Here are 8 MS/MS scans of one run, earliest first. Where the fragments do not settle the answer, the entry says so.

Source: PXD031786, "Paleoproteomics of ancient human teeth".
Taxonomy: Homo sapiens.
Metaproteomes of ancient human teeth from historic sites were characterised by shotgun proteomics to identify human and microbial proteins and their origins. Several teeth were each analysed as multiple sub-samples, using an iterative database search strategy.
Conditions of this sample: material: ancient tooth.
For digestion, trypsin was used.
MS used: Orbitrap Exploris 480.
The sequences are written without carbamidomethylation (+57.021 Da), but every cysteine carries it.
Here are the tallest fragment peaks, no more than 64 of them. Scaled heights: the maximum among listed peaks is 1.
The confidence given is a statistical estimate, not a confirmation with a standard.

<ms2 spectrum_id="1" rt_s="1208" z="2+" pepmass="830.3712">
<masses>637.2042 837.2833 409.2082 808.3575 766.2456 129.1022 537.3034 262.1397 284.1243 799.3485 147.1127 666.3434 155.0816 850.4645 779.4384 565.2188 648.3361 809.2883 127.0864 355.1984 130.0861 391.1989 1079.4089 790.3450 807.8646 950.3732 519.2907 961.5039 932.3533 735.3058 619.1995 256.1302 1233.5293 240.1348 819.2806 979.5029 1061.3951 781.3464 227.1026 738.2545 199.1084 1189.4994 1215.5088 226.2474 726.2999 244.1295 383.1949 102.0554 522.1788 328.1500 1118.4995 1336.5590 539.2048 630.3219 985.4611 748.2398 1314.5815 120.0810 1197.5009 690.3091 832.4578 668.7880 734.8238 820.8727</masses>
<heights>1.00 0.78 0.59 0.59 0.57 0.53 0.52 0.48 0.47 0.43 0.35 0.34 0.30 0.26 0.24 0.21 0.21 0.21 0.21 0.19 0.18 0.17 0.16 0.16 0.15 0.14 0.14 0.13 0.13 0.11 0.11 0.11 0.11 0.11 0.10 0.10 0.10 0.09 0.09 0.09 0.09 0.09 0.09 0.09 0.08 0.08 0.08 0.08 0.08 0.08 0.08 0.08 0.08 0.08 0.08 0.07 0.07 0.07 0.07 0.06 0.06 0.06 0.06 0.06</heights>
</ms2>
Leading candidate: TPEVDDEALEKFDK with an aluminium ion in place of three protons (+23.958 Da) (unlocalised)
Assignment confidence: 90%
Runners-up: nothing close
What each peak is:
immonium E: 102.0554
immonium F: 120.0810
y1-H2O: 129.1022
y1-NH3: 130.0861
y1: 147.1127
b2: 199.1084
y2-H2O: 244.1295
y2: 262.1397
b3: 328.1500
y3-H2O: 391.1989
y3: 409.2082
y4-H2O: 519.2907
y4: 537.3034
y5-H2O: 648.3361
y5: 666.3434
y6: 779.4384
y7-H2O: 832.4578
y7: 850.4645
y8-H2O: 961.5039
y8: 979.5029
y9: 1118.4995
y10-H2O: 1215.5088
y10: 1233.5293
y11-H2O: 1314.5815

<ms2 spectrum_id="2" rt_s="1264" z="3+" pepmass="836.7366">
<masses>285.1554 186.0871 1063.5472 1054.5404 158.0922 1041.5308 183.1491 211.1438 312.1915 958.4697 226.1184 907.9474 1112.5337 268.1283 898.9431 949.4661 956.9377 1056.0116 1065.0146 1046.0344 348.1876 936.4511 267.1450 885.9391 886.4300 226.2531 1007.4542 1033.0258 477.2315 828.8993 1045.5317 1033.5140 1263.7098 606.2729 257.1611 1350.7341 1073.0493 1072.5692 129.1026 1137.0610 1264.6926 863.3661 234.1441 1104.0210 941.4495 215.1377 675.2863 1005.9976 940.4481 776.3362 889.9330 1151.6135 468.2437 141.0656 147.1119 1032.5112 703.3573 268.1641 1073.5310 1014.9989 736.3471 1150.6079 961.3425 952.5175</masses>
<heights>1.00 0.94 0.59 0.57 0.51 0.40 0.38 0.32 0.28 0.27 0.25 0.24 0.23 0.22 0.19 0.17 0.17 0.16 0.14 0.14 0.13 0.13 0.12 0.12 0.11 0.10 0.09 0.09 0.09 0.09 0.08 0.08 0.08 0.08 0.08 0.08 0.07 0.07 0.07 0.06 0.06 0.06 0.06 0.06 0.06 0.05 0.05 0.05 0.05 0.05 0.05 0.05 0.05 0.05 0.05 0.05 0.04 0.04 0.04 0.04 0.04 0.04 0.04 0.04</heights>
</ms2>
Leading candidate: NAVPITPTLNREQLSTS(+79.97)EENSK
Assignment confidence: 65%
Runners-up: NAVPITPTLNREQLS(+79.97)TSEENSK (prob. 20%); NAVPITPTLNREQLST(+79.97)SEENSK (prob. 10%)
What each peak is (first sequence):
y1-H2O: 129.1026
y1: 147.1119
a2: 158.0922
int. PI-CO: 183.1491
b2: 186.0871
int. PI: 211.1438
int. IT: 215.1377
y2: 234.1441
a3: 257.1611
b3-H2O: 267.1450
b3-NH3: 268.1283
int. AVP: 268.1641
b3: 285.1554
int. PIT: 312.1915
y3: 348.1876
y4: 477.2315
y5: 606.2729
y6-H3PO4: 675.2863
y7-H3PO4: 776.3362
y8-H3PO4: 863.3661
y16-H3PO4++: 907.9474
y16++: 956.9377
y17-H3PO4++: 958.4697
y8: 961.3425
y17++: 1007.4542
y18-H3PO4++: 1014.9989
y19-H3PO4++: 1063.5472
y19-NH3++: 1104.0210
y19++: 1112.5337

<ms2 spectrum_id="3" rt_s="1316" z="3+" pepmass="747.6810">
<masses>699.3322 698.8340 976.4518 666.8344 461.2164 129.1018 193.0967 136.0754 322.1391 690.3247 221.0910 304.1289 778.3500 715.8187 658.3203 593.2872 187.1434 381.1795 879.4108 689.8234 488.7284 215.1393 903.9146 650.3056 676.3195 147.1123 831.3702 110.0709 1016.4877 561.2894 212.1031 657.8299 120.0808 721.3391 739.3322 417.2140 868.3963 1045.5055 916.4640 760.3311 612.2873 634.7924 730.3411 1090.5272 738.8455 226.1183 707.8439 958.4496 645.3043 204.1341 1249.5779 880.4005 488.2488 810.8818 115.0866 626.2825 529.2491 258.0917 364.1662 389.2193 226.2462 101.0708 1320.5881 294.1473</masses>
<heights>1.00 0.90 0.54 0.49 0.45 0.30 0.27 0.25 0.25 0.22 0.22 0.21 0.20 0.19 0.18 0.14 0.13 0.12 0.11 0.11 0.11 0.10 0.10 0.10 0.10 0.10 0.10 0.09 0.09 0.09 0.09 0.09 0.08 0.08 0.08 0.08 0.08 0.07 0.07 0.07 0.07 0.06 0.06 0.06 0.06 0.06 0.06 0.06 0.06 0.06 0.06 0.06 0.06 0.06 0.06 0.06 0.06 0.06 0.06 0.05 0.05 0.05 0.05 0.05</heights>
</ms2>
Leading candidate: GYTLADN(+0.98)GKACIPTGPYPCGK
Assignment confidence: 95%
Runners-up: nothing close
Modifications: deamidation on N7
Precursor error: -1.3 ppm
What each peak is:
y1-H2O: 129.1018
immonium Y: 136.0754
y1: 147.1123
a2: 193.0967
y2: 204.1341
b2: 221.0910
a3: 294.1473
b3-H2O: 304.1289
b3: 322.1391
y3: 364.1662
b4-H2O: 417.2140
y4: 461.2164
b5-H2O: 488.2488
y9++: 488.7284
y6: 721.3391
y7: 778.3500
y15++: 810.8818
y16++: 868.3963
y8: 879.4108
y17++: 903.9146
y9-H2O: 958.4496
y9: 976.4518
y11: 1249.5779
y12: 1320.5881

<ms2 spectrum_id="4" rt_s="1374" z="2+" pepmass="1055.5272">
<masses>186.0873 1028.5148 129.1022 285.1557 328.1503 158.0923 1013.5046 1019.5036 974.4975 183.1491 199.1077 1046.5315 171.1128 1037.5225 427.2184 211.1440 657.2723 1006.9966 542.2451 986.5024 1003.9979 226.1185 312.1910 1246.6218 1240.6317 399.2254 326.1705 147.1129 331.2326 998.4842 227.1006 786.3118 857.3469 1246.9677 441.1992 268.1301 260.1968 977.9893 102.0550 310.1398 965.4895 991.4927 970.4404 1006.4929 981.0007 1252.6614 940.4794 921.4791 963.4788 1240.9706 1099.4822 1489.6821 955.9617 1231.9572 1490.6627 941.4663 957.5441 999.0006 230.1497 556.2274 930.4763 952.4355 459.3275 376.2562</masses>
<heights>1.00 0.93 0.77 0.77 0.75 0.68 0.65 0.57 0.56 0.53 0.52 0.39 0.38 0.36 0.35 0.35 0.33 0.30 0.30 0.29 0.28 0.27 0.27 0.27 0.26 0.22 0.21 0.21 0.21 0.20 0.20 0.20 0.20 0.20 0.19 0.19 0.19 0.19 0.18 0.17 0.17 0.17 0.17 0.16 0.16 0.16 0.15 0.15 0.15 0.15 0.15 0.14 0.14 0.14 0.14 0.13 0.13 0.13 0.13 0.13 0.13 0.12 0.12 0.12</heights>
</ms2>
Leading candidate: TPEVDDEALEK(+162.05)FDKALK
Assignment confidence: 45%
Runners-up: TPEVDDEALEKFDK(+162.05)ALK (prob. 20%)
What each peak is (first sequence):
immonium E: 102.0550
y1-H2O: 129.1022
y1: 147.1129
a2: 171.1128
b2: 199.1077
y2: 260.1968
b3-H2O: 310.1398
int. PEV: 326.1705
b3: 328.1503
y3: 331.2326
a4: 399.2254
b4: 427.2184
int. PEVD: 441.1992
y4: 459.3275
b5: 542.2451
int. PEVDD: 556.2274
b6: 657.2723
b7: 786.3118
b8: 857.3469
b9: 970.4404
b10: 1099.4822

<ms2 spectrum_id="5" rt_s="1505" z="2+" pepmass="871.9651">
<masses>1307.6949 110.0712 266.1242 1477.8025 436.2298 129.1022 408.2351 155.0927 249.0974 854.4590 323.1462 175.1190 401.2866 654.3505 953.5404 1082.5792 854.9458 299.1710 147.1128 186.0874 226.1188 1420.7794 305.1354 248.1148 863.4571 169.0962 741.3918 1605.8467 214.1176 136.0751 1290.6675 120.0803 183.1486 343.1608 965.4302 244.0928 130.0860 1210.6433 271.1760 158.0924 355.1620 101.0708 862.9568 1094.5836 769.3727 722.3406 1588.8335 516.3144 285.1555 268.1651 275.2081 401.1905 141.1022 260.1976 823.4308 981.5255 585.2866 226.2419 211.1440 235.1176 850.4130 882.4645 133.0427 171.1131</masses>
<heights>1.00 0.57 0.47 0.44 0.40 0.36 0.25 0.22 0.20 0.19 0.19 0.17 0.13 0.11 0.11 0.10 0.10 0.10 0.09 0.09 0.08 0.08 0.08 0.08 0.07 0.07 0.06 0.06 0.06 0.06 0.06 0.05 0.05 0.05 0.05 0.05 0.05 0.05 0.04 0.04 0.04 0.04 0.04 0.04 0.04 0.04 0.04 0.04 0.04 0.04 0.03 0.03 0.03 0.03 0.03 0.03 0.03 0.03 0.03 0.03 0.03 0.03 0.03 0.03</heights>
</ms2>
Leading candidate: HQGLPQEVLN(-17.03)ENLLR
Assignment confidence: 35%
Runners-up: HQGLPQEVLNEN(-17.03)LLR (prob. 35%)
What each peak is (first sequence):
immonium Q: 101.0708
immonium H: 110.0712
y1-NH3: 158.0924
int. GL: 171.1131
y1: 175.1190
int. LP-CO: 183.1486
int. QG: 186.0874
int. LP: 211.1440
int. PQ: 226.1188
int. EN: 244.0928
b2-H2O: 248.1148
b2-NH3: 249.0974
b2: 266.1242
int. GLP: 268.1651
y2-NH3: 271.1760
int. QGL: 299.1710
b3-H2O: 305.1354
b3: 323.1462
int. PQE: 355.1620
y3: 401.2866
a4: 408.2351
b4: 436.2298
y11++: 654.3505
y6: 741.3918
parent-H2O++: 862.9568
parent-H2O++ M+1: 863.4571
y8: 953.5404
y9: 1082.5792
y10: 1210.6433
y11-NH3: 1290.6675
y11: 1307.6949
y12: 1420.7794
y13: 1477.8025
y14-NH3: 1588.8335
y14: 1605.8467

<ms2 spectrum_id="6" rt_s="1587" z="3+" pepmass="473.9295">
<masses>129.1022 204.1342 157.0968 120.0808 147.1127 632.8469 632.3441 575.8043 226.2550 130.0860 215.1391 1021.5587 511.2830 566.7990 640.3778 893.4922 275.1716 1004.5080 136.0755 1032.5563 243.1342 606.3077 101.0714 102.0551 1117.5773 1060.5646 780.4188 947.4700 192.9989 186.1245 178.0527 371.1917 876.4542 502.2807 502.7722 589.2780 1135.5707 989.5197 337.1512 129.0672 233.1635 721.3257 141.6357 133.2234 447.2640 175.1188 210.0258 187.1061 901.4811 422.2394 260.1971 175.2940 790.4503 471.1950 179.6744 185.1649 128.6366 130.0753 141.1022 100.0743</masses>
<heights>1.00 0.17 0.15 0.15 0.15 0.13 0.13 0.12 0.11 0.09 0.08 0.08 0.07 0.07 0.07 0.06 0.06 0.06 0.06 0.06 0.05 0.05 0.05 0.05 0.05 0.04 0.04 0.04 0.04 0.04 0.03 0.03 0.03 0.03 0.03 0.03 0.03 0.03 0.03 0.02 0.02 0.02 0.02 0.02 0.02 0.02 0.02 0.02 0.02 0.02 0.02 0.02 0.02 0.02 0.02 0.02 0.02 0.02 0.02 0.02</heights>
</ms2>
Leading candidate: GVLEQLRW(+15.99)FAGK
Assignment confidence: 75%
Runners-up: nothing close
What each peak is:
immonium Q: 101.0714
immonium E: 102.0551
immonium F: 120.0808
int. AG: 129.0672
a2: 129.1022
y1-NH3: 130.0860
y1: 147.1127
b2: 157.0968
y2-H2O: 186.1245
y2-NH3: 187.1061
y2: 204.1342
int. LE-CO: 215.1391
int. LE: 243.1342
y3: 275.1716
int. LEQ: 371.1917
y4: 422.2394
y8-NH3++: 502.7722
y8++: 511.2830
y9-H2O++: 566.7990
y9++: 575.8043
y10++: 632.3441
y10++ M+1: 632.8469
y6: 780.4188
y7: 893.4922
y8: 1021.5587

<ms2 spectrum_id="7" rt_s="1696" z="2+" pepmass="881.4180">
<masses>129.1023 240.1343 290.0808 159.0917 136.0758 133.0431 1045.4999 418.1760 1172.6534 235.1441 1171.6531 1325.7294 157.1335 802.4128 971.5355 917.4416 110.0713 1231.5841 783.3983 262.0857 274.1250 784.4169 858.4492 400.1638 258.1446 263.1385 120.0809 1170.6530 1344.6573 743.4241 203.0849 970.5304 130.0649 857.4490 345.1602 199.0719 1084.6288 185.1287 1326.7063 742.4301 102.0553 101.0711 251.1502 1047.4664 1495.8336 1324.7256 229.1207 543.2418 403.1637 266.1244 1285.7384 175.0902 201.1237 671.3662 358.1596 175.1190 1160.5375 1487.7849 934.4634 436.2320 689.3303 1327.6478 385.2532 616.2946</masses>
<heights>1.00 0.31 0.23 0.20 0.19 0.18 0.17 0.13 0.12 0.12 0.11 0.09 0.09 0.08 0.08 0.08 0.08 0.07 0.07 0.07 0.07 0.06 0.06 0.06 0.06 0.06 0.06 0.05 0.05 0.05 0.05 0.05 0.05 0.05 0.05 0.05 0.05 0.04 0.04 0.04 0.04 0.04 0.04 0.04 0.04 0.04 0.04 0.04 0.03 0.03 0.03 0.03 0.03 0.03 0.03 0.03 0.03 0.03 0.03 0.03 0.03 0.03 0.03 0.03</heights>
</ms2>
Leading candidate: ALCSEKLDQWLCE(-18.01)K
Assignment confidence: 50%
Runners-up: nothing close
What each peak is:
immonium Q: 101.0711
immonium E: 102.0553
y1-H2O: 129.1023
immonium C(cam): 133.0431
a2: 157.1335
immonium W: 159.0917
b2: 185.1287
y2-H2O: 240.1343
y2: 258.1446
b3: 345.1602
y3-H2O: 400.1638
y3: 418.1760
b10++: 616.2946
b6: 689.3303
b7: 802.4128
b8: 917.4416
b9: 1045.4999
b10: 1231.5841
b11-NH3: 1327.6478
b11: 1344.6573

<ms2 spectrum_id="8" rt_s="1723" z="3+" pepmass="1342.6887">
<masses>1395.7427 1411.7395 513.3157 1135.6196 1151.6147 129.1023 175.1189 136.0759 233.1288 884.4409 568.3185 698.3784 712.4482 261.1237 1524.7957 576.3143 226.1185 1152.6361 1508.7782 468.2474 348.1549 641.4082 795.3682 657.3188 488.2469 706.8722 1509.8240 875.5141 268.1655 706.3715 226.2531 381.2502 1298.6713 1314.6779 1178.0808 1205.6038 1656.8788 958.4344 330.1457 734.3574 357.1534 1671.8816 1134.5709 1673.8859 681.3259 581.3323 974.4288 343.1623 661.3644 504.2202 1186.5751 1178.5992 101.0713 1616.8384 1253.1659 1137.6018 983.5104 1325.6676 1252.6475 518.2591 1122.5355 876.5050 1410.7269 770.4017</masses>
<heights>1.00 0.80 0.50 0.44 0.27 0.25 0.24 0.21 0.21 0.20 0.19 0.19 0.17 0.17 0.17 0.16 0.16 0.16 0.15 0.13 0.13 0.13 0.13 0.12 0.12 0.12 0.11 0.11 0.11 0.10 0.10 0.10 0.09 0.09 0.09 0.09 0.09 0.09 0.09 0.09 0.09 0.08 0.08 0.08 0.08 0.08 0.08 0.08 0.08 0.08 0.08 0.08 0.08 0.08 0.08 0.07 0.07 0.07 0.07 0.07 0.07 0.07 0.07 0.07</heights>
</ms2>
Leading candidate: YPSYGLNYYQQKPVALINNQFLPYP(+15.99)YYAKPAAVR
Assignment confidence: 20%
Runners-up: YPSYGLNYYQQKPVALINNQFLP(+15.99)YPYYAKPAAVR (prob. 15%)
What each peak is (first sequence):
immonium Q: 101.0713
immonium Y: 136.0759
y1: 175.1189
a2: 233.1288
b2: 261.1237
int. PVA: 268.1655
b3-H2O: 330.1457
b3: 348.1549
int. NNQ: 357.1534
int. PVAL: 381.2502
int. NNQF: 504.2202
y5: 513.3157
int. PSYGL: 518.2591
y10++: 576.3143
y6: 641.4082
b6: 681.3259
y12++: 706.3715
y12++ M+1: 706.8722
y7: 712.4482
b7: 795.3682
y8: 875.5141
b8: 958.4344
y10: 1151.6147
b20++: 1178.0808
y11: 1314.6779
y12: 1411.7395
y14: 1671.8816